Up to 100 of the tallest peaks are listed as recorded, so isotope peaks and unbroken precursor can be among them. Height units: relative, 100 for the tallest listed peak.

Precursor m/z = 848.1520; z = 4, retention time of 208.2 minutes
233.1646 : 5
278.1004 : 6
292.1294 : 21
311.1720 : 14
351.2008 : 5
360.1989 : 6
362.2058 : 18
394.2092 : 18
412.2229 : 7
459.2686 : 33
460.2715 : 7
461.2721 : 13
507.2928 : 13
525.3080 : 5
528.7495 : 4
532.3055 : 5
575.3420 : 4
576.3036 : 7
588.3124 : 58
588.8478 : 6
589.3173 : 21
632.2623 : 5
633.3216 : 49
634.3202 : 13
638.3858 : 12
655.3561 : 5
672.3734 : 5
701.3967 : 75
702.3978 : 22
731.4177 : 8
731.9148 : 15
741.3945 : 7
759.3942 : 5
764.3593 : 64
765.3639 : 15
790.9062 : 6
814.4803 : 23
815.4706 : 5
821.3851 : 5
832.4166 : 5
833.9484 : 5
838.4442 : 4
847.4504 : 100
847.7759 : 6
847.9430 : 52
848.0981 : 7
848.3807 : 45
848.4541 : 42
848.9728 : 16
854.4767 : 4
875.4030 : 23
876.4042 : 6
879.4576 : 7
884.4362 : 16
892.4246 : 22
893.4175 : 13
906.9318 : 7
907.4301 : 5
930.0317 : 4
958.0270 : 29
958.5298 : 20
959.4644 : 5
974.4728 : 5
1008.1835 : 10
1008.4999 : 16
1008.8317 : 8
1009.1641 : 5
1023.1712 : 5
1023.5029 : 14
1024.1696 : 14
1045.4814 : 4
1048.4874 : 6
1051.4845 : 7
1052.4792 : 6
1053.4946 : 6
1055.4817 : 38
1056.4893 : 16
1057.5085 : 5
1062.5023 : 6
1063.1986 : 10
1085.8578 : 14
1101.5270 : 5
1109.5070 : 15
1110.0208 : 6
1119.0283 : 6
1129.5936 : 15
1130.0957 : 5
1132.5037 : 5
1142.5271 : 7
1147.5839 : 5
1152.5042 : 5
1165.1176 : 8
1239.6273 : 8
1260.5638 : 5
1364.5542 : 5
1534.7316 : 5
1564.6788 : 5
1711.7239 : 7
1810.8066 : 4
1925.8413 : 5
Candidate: NPVTIFSLATNEMWRSGDSEVYQMGDVSQK
How sure: probable, 90%
Modifications: none
Calculated mass: 3388.5704 Da
Matched intensity: 28%
Bonds covered: 12 of 29
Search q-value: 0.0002
Taxon: Mus musculus
Observed mass: 3388.579 Da
Peak labels:
- b3, 311.1720
- y3, 362.2058
- b4-H2O, 394.2092
- b4, 412.2229
- y4, 461.2721
- b5-H2O, 507.2928
- b5, 525.3080
- y5, 576.3036
- y6, 633.3216
- y6 13C, 634.3202
- b6-NH3, 655.3561
- b6, 672.3734
- b7-H2O, 741.3945
- b7, 759.3942
- y7, 764.3593
- y7 13C, 765.3639
- b8-H2O, 854.4767
- y8-NH3, 875.4030
- y8-NH3 13C, 876.4042
- y8, 892.4246
- b19-NH3 2+, 1045.4814
- y9, 1055.4817
- y9 13C, 1056.4893
- b20-H2O 2+, 1109.5070

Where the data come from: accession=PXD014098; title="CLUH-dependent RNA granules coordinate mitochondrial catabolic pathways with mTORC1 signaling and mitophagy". The sample was obtained from Mus musculus. Recorded for this sample: material: primary hepatocytes; genotype: liver-specific Cluh knockout. The protein sample was treated with trypsin for digestion. Peptides were fragmented with HCD and the spectra were recorded on Q Exactive.